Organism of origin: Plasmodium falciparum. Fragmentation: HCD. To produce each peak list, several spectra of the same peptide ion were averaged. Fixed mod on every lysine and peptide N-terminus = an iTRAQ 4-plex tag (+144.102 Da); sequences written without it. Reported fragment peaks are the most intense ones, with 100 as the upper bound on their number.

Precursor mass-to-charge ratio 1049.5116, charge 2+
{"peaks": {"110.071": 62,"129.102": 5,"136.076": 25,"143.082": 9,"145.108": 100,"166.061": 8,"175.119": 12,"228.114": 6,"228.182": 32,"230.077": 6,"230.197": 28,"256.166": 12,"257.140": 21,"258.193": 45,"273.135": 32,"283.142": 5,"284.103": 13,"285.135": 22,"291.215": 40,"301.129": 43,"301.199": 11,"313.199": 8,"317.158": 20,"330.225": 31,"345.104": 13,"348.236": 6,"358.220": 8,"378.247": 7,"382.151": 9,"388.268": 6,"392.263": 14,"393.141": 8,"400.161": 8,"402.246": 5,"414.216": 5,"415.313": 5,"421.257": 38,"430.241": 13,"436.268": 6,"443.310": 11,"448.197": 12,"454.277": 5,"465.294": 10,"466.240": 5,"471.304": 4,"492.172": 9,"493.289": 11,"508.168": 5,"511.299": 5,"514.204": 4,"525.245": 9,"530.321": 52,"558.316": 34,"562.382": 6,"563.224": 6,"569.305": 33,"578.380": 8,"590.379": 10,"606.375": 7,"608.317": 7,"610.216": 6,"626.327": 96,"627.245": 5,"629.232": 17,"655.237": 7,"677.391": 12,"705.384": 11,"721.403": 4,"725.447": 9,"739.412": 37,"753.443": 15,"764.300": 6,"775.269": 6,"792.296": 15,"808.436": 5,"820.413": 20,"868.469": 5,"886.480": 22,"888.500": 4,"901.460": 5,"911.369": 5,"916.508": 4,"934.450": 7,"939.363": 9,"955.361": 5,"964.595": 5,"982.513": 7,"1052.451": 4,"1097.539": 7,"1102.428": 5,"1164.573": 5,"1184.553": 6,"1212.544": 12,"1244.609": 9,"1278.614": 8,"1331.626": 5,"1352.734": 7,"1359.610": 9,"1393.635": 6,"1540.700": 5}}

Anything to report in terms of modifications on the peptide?
No, nothing to report.

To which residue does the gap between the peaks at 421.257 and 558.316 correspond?
Difference 137.059, in line with histidine (H) (residue mass 137.059).

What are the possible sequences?
1. IYHFDNDYFIGKYD (prob. 0.99)

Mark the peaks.
569.305: y3, 626.327: y4, 739.412: y5, 886.480: y6, 1164.573: y8, 1278.614: y9, 1393.635: y10, 1540.700: y11, 258.193: b1, 421.257: b2, 558.316: b3, 705.384: b4, 820.413: b5, 934.450: b6, 525.245: b7++, 1212.544: b8, 1359.610: b9, 901.460: b12++, 608.317: y4-H2O, 721.403: y5-H2O, 868.469: y6-H2O, 230.197: a1, 530.321: a3, 677.391: a4, 1184.553: a8, 1331.626: a9, 230.077: int DN, 257.140: int HF-CO, 273.135: int YH-CO, 285.135: int HF, 301.129: int YH, 330.225: int GK, 345.104: int DND, 393.141: int NDY, 400.161: int HFD, 436.268: int KY, 443.310: int IGK, 448.197: int YHF, 492.172: int FDND, 493.289: int GKY, 508.168: int DNDY, 514.204: int HFDN, 563.224: int YHFD, 590.379: int FIGK, 606.375: int IGKY, 110.071: immonium H, 136.076: immonium Y, 145.108: tag ion